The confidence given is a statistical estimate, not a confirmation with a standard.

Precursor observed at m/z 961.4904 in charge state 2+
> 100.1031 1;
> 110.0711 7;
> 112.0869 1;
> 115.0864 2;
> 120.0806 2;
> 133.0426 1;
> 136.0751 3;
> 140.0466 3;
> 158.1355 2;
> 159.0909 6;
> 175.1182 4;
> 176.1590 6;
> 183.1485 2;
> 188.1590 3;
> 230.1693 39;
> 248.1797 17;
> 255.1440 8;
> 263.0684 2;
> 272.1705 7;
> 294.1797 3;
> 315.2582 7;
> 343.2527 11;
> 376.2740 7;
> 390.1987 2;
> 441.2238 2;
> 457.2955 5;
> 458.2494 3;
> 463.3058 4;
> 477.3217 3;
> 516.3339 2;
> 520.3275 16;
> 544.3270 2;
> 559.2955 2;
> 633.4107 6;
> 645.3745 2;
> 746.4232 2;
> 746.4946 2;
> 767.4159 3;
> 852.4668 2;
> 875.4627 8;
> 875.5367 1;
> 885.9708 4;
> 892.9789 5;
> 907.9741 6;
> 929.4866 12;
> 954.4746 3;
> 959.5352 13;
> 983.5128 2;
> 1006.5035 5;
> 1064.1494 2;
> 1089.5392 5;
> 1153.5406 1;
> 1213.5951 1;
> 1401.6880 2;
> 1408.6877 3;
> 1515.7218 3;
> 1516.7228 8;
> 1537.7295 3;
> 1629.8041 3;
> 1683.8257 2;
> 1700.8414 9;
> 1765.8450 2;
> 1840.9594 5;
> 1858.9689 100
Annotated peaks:
ion	m/z
Imm-R-NH3	112.0869
Imm-W	159.0909
y1	175.1182
whole tag	230.1693
y2-NH3	255.1440
y2	272.1705
a1	315.2582
b1	343.2527
y3-NH3	441.2238
b2	457.2955
y3	458.2494
a3	516.3339
b3	544.3270
y4	559.2955
b4	645.3745
b5	746.4232
y7-CH4SO	852.4668
b6	875.4627
precursor-CH4SO(2+)	929.4866
y8-CH4SO	983.5128
b7	1006.5035
b8-CH4SO	1089.5392
b8	1153.5406
y10-CH4SO	1213.5951
y13-CH4SO	1515.7218
Call: (+229.16)-LNSTTEMM(+15.99)PITWPR (prob. 95%)
Calculated monoisotopic mass: 1920.9640 Da
Explained intensity: 35%
Cleavages seen: 12 of 13
Neutral mass: 1920.966 Da
Stretches of unproven order: P9-I10

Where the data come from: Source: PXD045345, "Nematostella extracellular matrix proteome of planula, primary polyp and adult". The biological material was derived from Nematostella vectensis. Experimental condition: material: decellularized mesoglea (extracellular matrix). Protease: trypsin. Spectra were acquired on Q Exactive.